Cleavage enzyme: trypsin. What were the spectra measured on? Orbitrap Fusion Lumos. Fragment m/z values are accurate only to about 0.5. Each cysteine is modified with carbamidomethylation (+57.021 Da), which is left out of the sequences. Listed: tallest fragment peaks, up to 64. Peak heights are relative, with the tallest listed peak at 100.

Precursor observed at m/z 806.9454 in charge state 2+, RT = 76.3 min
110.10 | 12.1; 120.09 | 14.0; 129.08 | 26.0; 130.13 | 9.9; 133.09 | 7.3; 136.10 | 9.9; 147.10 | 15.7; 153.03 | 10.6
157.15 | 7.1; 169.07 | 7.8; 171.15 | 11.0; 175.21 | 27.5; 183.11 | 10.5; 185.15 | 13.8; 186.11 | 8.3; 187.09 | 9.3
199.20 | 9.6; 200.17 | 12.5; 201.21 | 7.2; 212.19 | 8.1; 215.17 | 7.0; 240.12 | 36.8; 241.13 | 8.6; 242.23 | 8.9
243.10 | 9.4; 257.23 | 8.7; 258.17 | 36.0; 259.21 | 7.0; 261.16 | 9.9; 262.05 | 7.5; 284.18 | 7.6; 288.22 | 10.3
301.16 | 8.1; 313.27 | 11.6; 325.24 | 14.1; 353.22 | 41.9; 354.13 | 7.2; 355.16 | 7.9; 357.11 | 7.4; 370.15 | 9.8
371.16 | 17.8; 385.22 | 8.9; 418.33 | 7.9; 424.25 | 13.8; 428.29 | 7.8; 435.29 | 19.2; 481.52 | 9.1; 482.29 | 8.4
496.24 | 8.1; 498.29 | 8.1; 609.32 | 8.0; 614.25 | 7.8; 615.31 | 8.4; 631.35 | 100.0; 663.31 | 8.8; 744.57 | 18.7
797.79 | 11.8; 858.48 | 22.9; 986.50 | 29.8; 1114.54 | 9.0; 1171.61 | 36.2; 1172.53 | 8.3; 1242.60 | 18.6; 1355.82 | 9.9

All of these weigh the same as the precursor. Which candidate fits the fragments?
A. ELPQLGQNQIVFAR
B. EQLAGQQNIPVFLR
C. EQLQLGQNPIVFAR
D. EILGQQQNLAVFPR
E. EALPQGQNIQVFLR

Final answer: B, EQLAGQQNIPVFLR.

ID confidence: 0.99
Peak annotations: immonium F at 120.09, y1-H2O at 157.15, y1 at 175.21, b2-H2O at 240.12, b2 at 258.17, y2 at 288.22, b3-H2O at 353.22, b3 at 371.16, y3-NH3 at 418.33, b4-H2O at 424.25, y3 at 435.29, b6-H2O at 609.32, y5-NH3 at 614.25, y5 at 631.35, y6 at 744.57, prec-H2O²⁺ at 797.79, y7 at 858.48, y8 at 986.50, y9 at 1114.54, y10 at 1171.61, y10 iso1 at 1172.53, y11 at 1242.60, y12 at 1355.82